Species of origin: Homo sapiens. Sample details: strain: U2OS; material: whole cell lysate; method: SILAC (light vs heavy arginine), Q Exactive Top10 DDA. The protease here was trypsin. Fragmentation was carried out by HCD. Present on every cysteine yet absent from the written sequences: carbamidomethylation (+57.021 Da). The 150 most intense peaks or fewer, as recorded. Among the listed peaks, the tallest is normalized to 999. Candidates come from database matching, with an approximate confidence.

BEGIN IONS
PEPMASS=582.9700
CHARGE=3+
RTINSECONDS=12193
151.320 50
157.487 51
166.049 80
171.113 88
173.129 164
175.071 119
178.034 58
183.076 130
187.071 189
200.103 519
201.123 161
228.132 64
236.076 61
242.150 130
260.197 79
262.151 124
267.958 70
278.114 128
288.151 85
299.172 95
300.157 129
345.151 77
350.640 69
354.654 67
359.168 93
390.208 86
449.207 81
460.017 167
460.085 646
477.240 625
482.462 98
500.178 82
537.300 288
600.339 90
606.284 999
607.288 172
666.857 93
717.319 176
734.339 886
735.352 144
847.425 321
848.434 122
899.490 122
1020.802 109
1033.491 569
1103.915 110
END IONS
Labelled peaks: 262.151 is y2 +SR; 390.208 is y3 +Q; 477.240 is y4 +S; 606.284 is y5 +E; 734.339 is y6 +Q; 847.425 is y7 +L; 1033.491 is y9 +GE; 200.103 is b2 +AQ; 299.172 is b3 +V; 600.339 is b6 +TSL; 899.490 is b9 +LGE; 717.319 is y6-NH3; 183.076 is b2-NH3; 171.113 is int(LG); 173.129 is int(VT-CO); 187.071 is int(GE); 201.123 is int(VT); 228.132 is int(QV); 242.150 is int(LQ); 300.157 is int(LGE); 607.288 is y5 iso1; 848.434 is y7 iso1
Potential peptides:
1. AQVTSLLGELQESQSR with an M+1 precursor [90%]
Molecular formula: C72H124N22O28
Calculated monoisotopic mass: 1744.8955 Da
Bonds covered: 10 of 15
Taxon: Homo sapiens
Observed mass: 1745.888 Da (M+1 peak)